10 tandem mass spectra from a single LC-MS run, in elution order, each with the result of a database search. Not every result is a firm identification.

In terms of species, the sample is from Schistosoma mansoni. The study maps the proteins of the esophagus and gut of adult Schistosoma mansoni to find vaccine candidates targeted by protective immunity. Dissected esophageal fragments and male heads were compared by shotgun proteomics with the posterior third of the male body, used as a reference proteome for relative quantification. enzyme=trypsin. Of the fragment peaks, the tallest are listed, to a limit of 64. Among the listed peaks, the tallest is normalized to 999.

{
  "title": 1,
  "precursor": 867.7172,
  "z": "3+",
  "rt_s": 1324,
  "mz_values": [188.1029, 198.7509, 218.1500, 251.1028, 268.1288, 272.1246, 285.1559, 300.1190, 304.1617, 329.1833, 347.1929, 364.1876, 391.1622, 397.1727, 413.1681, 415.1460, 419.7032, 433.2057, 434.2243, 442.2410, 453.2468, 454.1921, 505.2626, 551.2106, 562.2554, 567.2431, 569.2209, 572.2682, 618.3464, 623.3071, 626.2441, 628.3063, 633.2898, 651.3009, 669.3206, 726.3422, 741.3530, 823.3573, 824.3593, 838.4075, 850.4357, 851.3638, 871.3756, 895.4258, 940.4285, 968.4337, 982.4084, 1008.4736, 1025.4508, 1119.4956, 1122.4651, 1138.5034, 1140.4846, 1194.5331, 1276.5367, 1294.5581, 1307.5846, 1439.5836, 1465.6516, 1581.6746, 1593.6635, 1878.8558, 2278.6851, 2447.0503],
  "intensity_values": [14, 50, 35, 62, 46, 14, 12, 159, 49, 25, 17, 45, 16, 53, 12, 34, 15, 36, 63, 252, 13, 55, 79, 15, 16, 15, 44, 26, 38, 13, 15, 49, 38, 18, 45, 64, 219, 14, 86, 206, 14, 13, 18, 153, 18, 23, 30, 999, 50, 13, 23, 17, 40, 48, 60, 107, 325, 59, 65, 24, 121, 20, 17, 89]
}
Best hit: GPP[Oxidation]GEDGPP[Oxidation]GKDSAP[Oxidation]GEP[Oxidation]GPP[Oxidation]GEP[Oxidation]GPR (65%); alternatively another sequence or form (35%)
Ion assignments: 1008.4736 [y10] | 1307.5846 [y13] | 442.2410 [y4] | 741.3530 [y7] | 838.4075 [y8] | 300.1190 [int. P[Oxidation]GE] | 895.4258 [y9] | 1593.6635 [b17] | 1294.5581 [b14] | 2447.0503 [y25] | 1465.6516 [y15] | 1276.5367 [b14-H2O] | 454.1921 [b5] | 397.1727 [int. PP[Oxidation]GE] | 628.3063 [y6] | 1194.5331 [y12] | 268.1288 [b3] | 569.2209 [b6] | 415.1460 [int. P[Oxidation]GED] | 572.2682 [int. P[Oxidation]GKDSA] | 1878.8558 [y19] | 419.7032 [y8++] | 626.2441 [b7] | 551.2106 [b6-H2O] | 567.2431 [int. P[Oxidation]GEP[Oxidation]GP] | 272.1246 [int. SAP[Oxidation]] | 1119.4956 [y11-H2O] | 413.1681 [int. P[Oxidation]GEP[Oxidation]]

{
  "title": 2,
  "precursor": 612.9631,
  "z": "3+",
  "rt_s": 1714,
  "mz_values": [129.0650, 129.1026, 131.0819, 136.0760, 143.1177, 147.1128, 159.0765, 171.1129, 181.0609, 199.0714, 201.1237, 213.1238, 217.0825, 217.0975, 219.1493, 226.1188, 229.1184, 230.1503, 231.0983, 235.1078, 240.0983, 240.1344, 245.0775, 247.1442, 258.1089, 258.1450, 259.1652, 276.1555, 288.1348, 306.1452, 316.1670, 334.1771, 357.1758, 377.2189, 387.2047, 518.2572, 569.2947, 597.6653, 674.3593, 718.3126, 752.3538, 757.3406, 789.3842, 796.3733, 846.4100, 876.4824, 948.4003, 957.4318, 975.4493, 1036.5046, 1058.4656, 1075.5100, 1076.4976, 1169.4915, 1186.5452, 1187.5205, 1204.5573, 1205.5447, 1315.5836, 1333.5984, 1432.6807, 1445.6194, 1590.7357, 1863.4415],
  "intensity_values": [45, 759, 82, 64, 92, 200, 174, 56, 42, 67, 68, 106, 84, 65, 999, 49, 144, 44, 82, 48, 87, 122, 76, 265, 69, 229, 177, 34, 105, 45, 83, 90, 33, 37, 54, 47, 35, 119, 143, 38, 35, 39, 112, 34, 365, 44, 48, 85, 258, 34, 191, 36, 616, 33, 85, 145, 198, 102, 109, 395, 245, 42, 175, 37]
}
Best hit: VFSAVEQTEGN[Deamidated]RGNAEK (99%)
Ion assignments: 219.1493 [a2] | 129.1026 [y1-H2O] | 1076.4976 [y10] | 1333.5984 [y12] | 846.4100 [y8] | 247.1442 [b2] | 975.4493 [y9] | 258.1450 [y2-H2O] | 147.1128 [y1] | 1204.5573 [y11] | 1590.7357 [y15] | 159.0765 [int. SA] | 1187.5205 [y11-NH3] | 229.1184 [int. VE] | 674.3593 [y6] | 789.3842 [y7] | 1315.5836 [y12-H2O] | 288.1348 [int. FSA-H2O] | 143.1177 [int. AV-CO] | 334.1771 [b3] | 240.0983 [int. EQ-H2O] | 1186.5452 [y11-H2O] | 957.4318 [y9-H2O] | 316.1670 [b3-H2O] | 231.0983 [int. TE] | 131.0819 [int. SA-CO] | 258.1089 [int. EQ] | 201.1237 [int. VE-CO] | 217.0975 [int. FS-H2O] | 171.1129 [int. AV] | 387.2047 [b4-H2O] | 235.1078 [int. FS] | 518.2572 [y5] | 306.1452 [int. FSA] | 752.3538 [y14++] | 276.1555 [y2] | 357.1758 [int. VEQ]

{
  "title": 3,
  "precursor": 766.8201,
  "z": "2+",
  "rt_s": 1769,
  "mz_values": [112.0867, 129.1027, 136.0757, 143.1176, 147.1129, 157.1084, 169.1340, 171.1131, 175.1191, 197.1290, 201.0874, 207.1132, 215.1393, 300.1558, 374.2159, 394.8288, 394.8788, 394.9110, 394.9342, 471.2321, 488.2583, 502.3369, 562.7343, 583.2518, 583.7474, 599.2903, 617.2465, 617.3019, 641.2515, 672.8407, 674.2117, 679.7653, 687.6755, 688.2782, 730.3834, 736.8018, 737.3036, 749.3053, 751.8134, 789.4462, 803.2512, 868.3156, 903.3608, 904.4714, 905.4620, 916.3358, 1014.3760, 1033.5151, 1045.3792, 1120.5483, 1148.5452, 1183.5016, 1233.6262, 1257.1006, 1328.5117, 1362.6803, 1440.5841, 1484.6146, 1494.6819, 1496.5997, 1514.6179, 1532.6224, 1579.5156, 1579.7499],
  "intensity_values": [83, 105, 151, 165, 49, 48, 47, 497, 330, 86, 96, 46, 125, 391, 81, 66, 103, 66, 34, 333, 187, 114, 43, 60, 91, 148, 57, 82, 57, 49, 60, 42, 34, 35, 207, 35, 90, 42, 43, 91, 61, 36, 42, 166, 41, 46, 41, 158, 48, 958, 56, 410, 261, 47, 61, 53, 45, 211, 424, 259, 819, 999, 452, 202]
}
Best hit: YADSQAELENAQR with a calcium ion in place of two protons (+37.947 Da); the site is not settled (90%)
Ion assignments: 1532.6224 [prec] | 1183.5016 [y10] | 471.2321 [y4-NH3] | 175.1191 [y1] | 730.3834 [y6] | 488.2583 [y4] | 136.0757 [immonium Y] | 599.2903 [y5-H2O] | 583.7474 [y10-NH3++] | 112.0867 [immonium R-NH3] | 617.3019 [y5] | 374.2159 [y3] | 803.2512 [b7] | 583.2518 [y10-H2O++] | 641.2515 [y11-NH3++] | 1045.3792 [b9] | 157.1084 [y1-H2O] | 207.1132 [a2] | 916.3358 [b8]

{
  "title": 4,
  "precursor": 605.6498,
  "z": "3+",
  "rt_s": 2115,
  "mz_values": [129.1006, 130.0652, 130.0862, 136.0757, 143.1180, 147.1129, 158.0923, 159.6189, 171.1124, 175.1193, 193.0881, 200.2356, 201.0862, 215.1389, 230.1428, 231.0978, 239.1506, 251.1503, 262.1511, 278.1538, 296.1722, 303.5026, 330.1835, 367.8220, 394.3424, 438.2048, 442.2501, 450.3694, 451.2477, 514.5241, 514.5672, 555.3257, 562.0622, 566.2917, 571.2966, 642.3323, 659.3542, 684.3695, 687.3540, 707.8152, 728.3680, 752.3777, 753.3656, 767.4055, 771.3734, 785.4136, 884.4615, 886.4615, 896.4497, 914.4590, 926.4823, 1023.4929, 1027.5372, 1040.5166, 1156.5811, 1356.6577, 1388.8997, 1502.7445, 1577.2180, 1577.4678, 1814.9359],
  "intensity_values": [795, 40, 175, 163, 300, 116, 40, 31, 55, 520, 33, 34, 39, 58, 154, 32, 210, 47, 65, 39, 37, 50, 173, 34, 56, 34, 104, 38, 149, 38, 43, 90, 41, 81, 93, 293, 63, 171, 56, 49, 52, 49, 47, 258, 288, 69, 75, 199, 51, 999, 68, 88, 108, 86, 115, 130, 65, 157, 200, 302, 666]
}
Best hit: [Carbamidomethyl]-VRELETELEAEQRR (70%); alternatively another sequence or form (30%)
Ion assignments: 914.4590 [b7] | 129.1006 [a1] | 1814.9359 [prec] | 175.1193 [y1] | 642.3323 [y5-NH3] | 771.3734 [y6-NH3] | 767.4055 [b6-H2O] | 886.4615 [a7] | 330.1835 [y5++] | 684.3695 [b5] | 1502.7445 [y12] | 230.1428 [y3++] | 451.2477 [y7++] | 1356.6577 [b11] | 1156.5811 [b9] | 1027.5372 [b8] | 442.2501 [y3-NH3] | 571.2966 [y4-NH3] | 555.3257 [b4] | 566.2917 [y9++] | 884.4615 [y7-NH3] | 785.4136 [b6] | 659.3542 [y5] | 687.3540 [y11++] | 896.4497 [b7-H2O] | 158.0923 [y1-NH3] | 201.0862 [int. EA] | 296.1722 [b2-NH3] | 231.0978 [int. ET]

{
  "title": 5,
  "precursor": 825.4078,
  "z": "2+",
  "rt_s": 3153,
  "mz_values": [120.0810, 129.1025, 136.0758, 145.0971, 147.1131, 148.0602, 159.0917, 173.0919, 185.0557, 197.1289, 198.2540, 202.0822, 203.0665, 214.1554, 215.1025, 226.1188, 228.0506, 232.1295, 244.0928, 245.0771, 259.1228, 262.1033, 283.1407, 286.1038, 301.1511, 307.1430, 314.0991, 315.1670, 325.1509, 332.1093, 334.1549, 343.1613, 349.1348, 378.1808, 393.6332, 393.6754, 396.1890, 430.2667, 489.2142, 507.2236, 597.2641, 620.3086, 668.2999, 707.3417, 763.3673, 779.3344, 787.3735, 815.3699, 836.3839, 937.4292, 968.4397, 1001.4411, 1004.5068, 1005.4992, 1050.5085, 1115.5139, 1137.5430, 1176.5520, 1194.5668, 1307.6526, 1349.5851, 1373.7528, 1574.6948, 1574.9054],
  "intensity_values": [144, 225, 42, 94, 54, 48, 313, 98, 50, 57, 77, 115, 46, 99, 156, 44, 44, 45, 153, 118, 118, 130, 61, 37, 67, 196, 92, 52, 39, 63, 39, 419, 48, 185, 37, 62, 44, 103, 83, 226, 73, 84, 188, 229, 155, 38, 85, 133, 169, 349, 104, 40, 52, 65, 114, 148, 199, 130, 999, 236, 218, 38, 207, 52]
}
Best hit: VN[Deamidated]QIGSLTESIEAC[Carbamidomethyl]K (98%)
Ion assignments: 1194.5668 [y11] | 343.1613 [b3] | 937.4292 [y8] | 1307.6526 [y12] | 707.3417 [y6] | 507.2236 [y4] | 129.1025 [y1-H2O] | 1137.5430 [y10] | 307.1430 [y2] | 378.1808 [y3] | 836.3839 [y7] | 215.1025 [b2] | 244.0928 [int. N[Deamidated]Q] | 1176.5520 [y11-H2O] | 1050.5085 [y9] | 620.3086 [y5] | 489.2142 [y4-H2O] | 147.1131 [y1] | 315.1670 [a3] | 325.1509 [b3-H2O]

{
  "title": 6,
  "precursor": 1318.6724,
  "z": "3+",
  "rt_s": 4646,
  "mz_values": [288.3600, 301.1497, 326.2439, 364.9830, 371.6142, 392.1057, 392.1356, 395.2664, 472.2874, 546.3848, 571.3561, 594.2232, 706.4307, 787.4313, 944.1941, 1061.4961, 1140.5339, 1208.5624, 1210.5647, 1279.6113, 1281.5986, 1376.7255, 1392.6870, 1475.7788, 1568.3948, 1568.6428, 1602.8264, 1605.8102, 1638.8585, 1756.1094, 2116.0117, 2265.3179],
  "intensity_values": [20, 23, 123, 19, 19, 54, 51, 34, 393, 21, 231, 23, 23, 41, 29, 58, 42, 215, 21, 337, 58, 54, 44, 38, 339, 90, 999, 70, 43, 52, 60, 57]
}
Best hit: LLVVSDPLSDHQ[Deamidated]AVYEANSVNVPLIAFC[Carbamidomethyl]NTDVPLSR (75%); alternatively another sequence or form (25%)
Ion assignments: 1602.8264 [y14] | 472.2874 [y4] | 1279.6113 [y11] | 571.3561 [y5] | 1208.5624 [y10] | 326.2439 [b3] | 1061.4961 [y9] | 1376.7255 [b13] | 1392.6870 [y12] | 1638.8585 [b15] | 787.4313 [y7] | 1475.7788 [b14] | 395.2664 [int. PLIA] | 301.1497 [int. NSV]

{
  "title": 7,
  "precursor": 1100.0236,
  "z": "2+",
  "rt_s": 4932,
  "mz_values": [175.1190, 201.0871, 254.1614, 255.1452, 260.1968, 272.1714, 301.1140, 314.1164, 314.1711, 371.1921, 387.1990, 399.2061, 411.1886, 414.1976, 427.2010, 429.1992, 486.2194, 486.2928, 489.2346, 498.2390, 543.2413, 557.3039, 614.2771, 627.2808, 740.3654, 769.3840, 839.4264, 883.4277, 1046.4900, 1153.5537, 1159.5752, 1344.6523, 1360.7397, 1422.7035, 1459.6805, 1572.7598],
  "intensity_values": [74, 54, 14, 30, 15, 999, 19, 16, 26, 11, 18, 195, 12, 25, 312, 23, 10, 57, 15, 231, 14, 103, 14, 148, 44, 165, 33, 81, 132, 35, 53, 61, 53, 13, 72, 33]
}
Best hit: C[Pyro-carbamidomethyl]IGIAEIDGQIYNPDGIDPR (70%); alternatively another sequence or form (30%)
Ion assignments: 272.1714 [y2] | 427.2010 [b4] | 498.2390 [b5] | 399.2061 [a4] | 769.3840 [y7] | 627.2808 [b6] | 1046.4900 [y9] | 557.3039 [y5] | 883.4277 [y8] | 175.1190 [y1] | 1459.6805 [y13] | 1344.6523 [y12] | 201.0871 [int. AE] | 1159.5752 [y10] | 740.3654 [b7] | 1153.5537 [b11] | 1572.7598 [y14] | 255.1452 [y2-NH3] | 314.1711 [int. IAE] | 414.1976 [int. IDGQ] | 429.1992 [int. AEID] | 301.1140 [int. DGQ] | 387.1990 [y3] | 314.1164 [b3] | 254.1614 [y2-H2O] | 371.1921 [int. GIAE]

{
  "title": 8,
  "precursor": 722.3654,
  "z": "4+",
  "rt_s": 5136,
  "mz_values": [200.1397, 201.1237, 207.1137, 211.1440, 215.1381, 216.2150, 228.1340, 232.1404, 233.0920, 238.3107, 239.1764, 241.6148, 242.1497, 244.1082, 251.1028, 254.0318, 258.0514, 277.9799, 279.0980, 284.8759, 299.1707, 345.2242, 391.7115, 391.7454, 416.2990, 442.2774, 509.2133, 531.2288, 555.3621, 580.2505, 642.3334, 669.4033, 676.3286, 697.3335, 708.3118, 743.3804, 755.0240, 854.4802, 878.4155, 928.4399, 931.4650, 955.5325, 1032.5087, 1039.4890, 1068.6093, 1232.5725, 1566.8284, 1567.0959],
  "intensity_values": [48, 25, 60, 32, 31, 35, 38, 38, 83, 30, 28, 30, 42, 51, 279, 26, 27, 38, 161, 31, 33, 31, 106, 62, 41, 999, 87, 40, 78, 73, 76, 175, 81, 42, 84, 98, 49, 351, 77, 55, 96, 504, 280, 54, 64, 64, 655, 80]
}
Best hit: YDPDAERQVMGWIQQLTGQNIPLGR picked at isotope +1 (85%); alternatively another sequence or form (15%)
Ion assignments: 442.2774 [y4] | 955.5325 [y9] | 854.4802 [y8] | 251.1028 [a2] | 669.4033 [y6] | 279.0980 [b2] | 555.3621 [y5] | 1068.6093 [y10] | 244.1082 [int. GW] | 200.1397 [int. QV-CO] | 242.1497 [int. IQ] | 232.1404 [y2] | 228.1340 [int. QV] | 211.1440 [int. IP] | 345.2242 [y3] | 215.1381 [int. LT]

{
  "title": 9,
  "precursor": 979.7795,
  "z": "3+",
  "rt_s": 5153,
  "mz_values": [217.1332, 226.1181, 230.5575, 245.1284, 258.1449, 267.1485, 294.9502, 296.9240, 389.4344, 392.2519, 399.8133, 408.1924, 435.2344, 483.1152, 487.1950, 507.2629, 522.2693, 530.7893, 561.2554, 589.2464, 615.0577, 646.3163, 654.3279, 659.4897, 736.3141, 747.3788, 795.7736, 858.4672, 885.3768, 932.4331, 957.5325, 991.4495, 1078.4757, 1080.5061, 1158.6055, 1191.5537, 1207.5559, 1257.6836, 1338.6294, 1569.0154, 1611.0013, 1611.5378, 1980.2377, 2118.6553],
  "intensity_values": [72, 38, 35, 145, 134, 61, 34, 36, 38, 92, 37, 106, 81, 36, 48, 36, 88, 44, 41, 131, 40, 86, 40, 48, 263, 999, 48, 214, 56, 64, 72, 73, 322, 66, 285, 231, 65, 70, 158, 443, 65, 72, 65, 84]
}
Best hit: [Carbamidomethyl]-ISSDEFLTAWNDYFLSEDPQSPYR (40%); alternatively another sequence or form (60%)
Ion assignments: 747.3788 [y6] | 1078.4757 [y9] | 736.3141 [b6] | 1191.5537 [y10] | 1338.6294 [y11] | 258.1449 [b2] | 589.2464 [b5] | 522.2693 [y4] | 435.2344 [y3] | 991.4495 [y8] | 1207.5559 [b10] | 932.4331 [b8-H2O] | 487.1950 [int. AWND] | 226.1181 [int. PQ]

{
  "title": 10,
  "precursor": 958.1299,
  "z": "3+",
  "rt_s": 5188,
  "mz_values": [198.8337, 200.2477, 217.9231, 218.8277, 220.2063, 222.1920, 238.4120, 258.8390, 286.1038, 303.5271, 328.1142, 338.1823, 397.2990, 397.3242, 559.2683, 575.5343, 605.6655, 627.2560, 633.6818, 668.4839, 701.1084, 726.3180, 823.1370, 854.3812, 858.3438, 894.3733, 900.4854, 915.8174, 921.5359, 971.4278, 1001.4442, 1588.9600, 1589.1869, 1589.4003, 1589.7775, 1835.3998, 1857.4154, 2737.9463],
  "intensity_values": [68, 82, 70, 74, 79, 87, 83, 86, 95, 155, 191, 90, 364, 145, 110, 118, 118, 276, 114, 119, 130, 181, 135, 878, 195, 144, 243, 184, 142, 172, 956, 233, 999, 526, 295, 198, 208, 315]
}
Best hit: EGLGIVSMIPDDLSSENLFGAVC[Carbamidomethyl]EYR picked at isotope +1 (60%); alternatively another sequence or form (40%)
Ion assignments: 1001.4442 [y8] | 854.3812 [y7] | 627.2560 [y4] | 900.4854 [b9] | 328.1142 [int. PDD] | 726.3180 [y5] | 338.1823 [y2]